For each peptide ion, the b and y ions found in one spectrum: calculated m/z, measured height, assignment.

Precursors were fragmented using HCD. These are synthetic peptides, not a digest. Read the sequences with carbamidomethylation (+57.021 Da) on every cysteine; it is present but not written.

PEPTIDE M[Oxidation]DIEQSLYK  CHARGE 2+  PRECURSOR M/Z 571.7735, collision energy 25
(147.113, 28) y(1)
(263.070, 83) b(2)
(310.176, 43) y(2)
(376.154, 79) b(3)
(384.200, 1) y(6)++
(423.260, 9) y(3)
(440.742, 7) y(7)++
(505.196, 13) b(4)
(510.292, 34) y(4)
(633.255, 6) b(5)
(638.351, 37) y(5)
(720.287, 3) b(6)
(767.393, 100) y(6)
(833.371, 3) b(7)
(880.477, 47) y(7)
(995.504, 19) y(8)
(996.434, 1) b(8)

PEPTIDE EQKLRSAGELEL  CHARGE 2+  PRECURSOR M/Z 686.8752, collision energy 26
(132.102, 8) y(1)
(258.108, 14) b(2)
(261.145, 15) y(2)
(374.229, 11) y(3)
(499.287, 5) b(4)
(500.265, 14) b(9)++
(556.807, 35) b(10)++
(558.325, 11) y(10)++
(621.328, 100) b(11)++
(622.354, 11) y(11)++
(655.389, 8) b(5)
(718.362, 4) y(7)
(742.421, 5) b(6)
(813.458, 9) b(7)
(870.479, 5) b(8)
(874.463, 10) y(8)
(987.547, 20) y(9)
(999.522, 41) b(9)
(1112.606, 47) b(10)
(1115.642, 21) y(10)
(1241.648, 12) b(11)

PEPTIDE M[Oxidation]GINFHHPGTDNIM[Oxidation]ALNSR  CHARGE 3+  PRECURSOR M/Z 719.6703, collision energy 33
(175.119, 32) y(1)
(205.064, 52) b(2)
(262.151, 14) y(2)
(318.148, 66) b(3)
(354.179, 4) y(6)++
(376.194, 28) y(3)
(432.191, 14) b(4)
(489.278, 34) y(4)
(504.229, 6) b(9)++
(560.315, 100) y(5)
(579.260, 6) b(5)
(612.267, 18) b(11)++
(652.817, 74) y(12)++
(669.288, 50) b(12)++
(707.350, 100) y(6)
(716.318, 24) b(6)
(721.346, 20) y(13)++
(725.830, 14) b(13)++
(789.876, 8) y(14)++
(799.348, 6) b(14)++
(820.435, 24) y(7)
(853.377, 42) b(7)
(863.410, 8) y(15)++
(920.431, 38) y(16)++
(934.477, 26) y(8)
(1005.484, 18) y(18)++
(1049.504, 14) y(9)
(1207.574, 16) y(11)
(1304.626, 54) y(12)

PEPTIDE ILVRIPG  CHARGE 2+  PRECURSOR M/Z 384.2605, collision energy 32
(173.092, 17) y(2)
(227.175, 7) b(2)
(241.676, 1) b(4)++
(286.176, 3) y(3)
(442.277, 10) y(4)
(482.345, 15) b(4)
(541.346, 100) y(5)
(595.429, 3) b(5)
(654.430, 64) y(6)

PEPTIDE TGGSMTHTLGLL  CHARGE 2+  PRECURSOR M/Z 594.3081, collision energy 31
(132.102, 57) y(1)
(159.076, 47) b(2)
(216.098, 19) b(3)
(245.186, 24) y(2)
(302.207, 6) y(3)
(303.130, 11) b(4)
(387.166, 4) b(8)++
(434.170, 2) b(5)
(443.708, 3) b(9)++
(472.219, 13) b(10)++
(515.273, 20) y(10)++
(528.761, 8) b(11)++
(653.398, 8) y(6)
(672.277, 11) b(7)
(754.446, 12) y(7)
(773.325, 14) b(8)
(885.486, 10) y(8)
(886.409, 19) b(9)
(943.430, 100) b(10)
(972.518, 8) y(9)
(1029.540, 23) y(10)
(1056.514, 33) b(11)
(1086.561, 13) y(11)

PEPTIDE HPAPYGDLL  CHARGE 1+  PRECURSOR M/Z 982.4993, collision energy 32
(235.119, 40) b(2)
(306.156, 19) b(3)
(580.298, 4) y(5)
(623.294, 2) b(6)
(677.350, 100) y(6)
(738.321, 6) b(7)
(748.388, 33) y(7)
(845.440, 24) y(8)
(851.405, 6) b(8)

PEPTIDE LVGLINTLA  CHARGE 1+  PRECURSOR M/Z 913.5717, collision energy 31
(203.139, 6) y(2)
(213.160, 25) b(2)
(270.181, 92) b(3)
(304.187, 4) y(3)
(383.265, 100) b(4)
(418.230, 5) y(4)
(496.349, 27) b(5)
(531.314, 4) y(5)
(610.392, 9) b(6)
(711.440, 22) b(7)
(824.524, 6) b(8)

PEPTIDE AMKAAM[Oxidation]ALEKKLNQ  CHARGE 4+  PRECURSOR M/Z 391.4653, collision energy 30
(147.076, 83) y(1)
(203.085, 8) b(2)
(261.119, 25) y(2)
(310.648, 8) b(6)++
(331.180, 8) b(3)
(402.217, 17) b(4)
(436.764, 8) y(7)++
(454.259, 33) y(12)+++
(472.282, 25) y(8)++
(473.254, 33) b(5)
(497.939, 17) y(13)+++
(502.298, 25) y(4)
(545.800, 17) y(9)++
(581.318, 25) y(10)++
(616.837, 100) y(11)++
(620.289, 25) b(6)
(630.393, 33) y(5)
(680.884, 33) y(12)++
(691.327, 8) b(7)
(759.436, 33) y(6)
(872.520, 17) y(7)
(943.557, 17) y(8)

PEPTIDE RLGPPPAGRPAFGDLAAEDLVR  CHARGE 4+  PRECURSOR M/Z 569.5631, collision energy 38
(175.119, 7) y(1)
(261.163, 1) b(5)++
(274.187, 3) y(2)
(327.214, 14) b(3)
(387.271, 10) y(3)
(424.267, 3) b(4)
(451.770, 2) b(9)++
(502.298, 14) y(4)
(609.349, 1) b(12)++
(631.341, 15) y(5)
(637.859, 2) b(13)++
(687.357, 5) y(13)++
(695.373, 100) b(14)++
(702.378, 23) y(6)
(751.915, 12) b(15)++
(773.415, 15) y(7)
(787.434, 6) b(16)++
(822.952, 1) b(17)++
(877.963, 3) y(17)++
(886.499, 2) y(8)